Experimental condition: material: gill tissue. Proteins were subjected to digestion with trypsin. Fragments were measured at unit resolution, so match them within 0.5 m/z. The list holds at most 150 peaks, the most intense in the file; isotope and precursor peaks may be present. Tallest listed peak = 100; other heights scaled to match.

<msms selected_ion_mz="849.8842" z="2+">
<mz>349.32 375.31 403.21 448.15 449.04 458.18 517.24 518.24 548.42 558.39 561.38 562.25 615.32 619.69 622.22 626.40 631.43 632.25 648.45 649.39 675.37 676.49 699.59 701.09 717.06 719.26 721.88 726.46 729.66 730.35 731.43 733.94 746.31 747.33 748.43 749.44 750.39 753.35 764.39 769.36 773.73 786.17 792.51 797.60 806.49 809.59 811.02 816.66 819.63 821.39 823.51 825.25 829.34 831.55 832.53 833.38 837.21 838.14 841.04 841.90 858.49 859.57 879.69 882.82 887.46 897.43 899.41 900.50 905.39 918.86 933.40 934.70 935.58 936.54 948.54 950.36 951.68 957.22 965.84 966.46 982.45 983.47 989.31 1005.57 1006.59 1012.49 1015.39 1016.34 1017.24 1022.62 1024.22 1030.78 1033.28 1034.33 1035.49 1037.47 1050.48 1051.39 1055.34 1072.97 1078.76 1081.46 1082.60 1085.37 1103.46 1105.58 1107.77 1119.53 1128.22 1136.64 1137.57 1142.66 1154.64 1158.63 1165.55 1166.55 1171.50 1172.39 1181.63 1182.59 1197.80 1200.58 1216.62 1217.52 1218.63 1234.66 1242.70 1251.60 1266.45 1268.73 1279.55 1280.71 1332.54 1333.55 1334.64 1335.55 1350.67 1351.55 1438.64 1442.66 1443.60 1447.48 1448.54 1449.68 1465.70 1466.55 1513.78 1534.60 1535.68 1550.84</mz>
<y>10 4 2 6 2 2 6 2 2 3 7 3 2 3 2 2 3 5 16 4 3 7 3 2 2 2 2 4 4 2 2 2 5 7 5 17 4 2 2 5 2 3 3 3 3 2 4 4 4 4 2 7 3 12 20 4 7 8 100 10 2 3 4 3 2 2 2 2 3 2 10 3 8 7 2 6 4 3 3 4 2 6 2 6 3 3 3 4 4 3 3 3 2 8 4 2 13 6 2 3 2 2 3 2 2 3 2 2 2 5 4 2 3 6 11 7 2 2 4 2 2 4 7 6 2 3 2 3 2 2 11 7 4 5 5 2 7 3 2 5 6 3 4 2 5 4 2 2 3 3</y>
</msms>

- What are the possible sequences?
  QGAYNDDWTSLVDSK [secure, 99%]

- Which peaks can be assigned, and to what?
  349.32: y3
403.21: b4-NH3
517.24: b5-NH3
518.24: b5-NH3 isotope
561.38: y5
562.25: y5 isotope
632.25: b6-NH3
648.45: y6
746.31: b7-H2O
747.33: b7-NH3
749.44: y7
750.39: y7 isotope
841.04: p-H2O(2+)
933.40: b8-NH3
935.58: y8
950.36: b8
1050.48: y9
1165.55: y10
1166.55: y10 isotope
1251.60: b11
1279.55: y11
1280.71: y11 isotope
1350.67: b12
1351.55: b12 isotope
1442.66: y12
1465.70: b13
1466.55: b13 isotope
1535.68: b14-NH3